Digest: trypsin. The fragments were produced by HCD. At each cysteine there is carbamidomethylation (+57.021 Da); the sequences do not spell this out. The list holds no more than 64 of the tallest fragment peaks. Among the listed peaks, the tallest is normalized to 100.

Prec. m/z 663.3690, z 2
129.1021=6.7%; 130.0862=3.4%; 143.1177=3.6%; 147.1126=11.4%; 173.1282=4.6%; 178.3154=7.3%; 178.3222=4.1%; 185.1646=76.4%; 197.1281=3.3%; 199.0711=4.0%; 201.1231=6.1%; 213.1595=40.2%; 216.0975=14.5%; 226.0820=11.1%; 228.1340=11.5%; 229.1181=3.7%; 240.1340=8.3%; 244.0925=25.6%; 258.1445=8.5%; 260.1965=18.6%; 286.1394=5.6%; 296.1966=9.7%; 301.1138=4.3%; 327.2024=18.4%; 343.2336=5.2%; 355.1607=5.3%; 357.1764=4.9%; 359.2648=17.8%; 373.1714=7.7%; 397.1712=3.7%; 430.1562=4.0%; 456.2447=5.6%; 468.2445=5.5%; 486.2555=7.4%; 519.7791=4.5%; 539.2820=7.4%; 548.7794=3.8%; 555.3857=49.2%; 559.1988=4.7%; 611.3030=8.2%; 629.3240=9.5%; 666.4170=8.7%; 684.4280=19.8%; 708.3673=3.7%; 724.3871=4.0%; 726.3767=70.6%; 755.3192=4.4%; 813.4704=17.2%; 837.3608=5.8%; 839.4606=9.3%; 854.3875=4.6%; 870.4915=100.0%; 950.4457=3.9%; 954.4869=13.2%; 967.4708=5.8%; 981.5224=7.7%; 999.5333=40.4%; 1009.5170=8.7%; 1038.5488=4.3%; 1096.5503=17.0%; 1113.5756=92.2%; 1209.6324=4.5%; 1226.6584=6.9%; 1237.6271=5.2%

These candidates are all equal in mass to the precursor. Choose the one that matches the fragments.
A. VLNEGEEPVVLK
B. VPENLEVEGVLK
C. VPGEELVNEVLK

A; VLNEGEEPVVLK.

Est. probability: 99%
What each peak is: 147.1126 y(1) +K, 260.1965 y(2) +L, 359.2648 y(3) +V, 555.3857 y(5) +PV, 684.4280 y(6) +E, 813.4704 y(7) +E, 870.4915 y(8) +G, 999.5333 y(9) +E, 1113.5756 y(10) +N, 1226.6584 y(11) +L, 213.1595 b(2) +VL, 327.2024 b(3) +N, 456.2447 b(4) +E, 967.4708 b(9), 129.1021 y(1)-18, 130.0862 y(1)-17, 666.4170 y(6)-18, 981.5224 y(9)-18, 1096.5503 y(10)-17, 548.7794 y(10)-17^2, 1209.6324 y(11)-17, 950.4457 b(9)-17, 185.1646 a(2), 197.1281 int PV, 216.0975 int NE-28, 226.0820 int NE-18, 228.1340 int LN, 244.0925 int NE, 296.1966 int PVV, 301.1138 int NEG, 357.1764 int LNE, 430.1562 int NEGE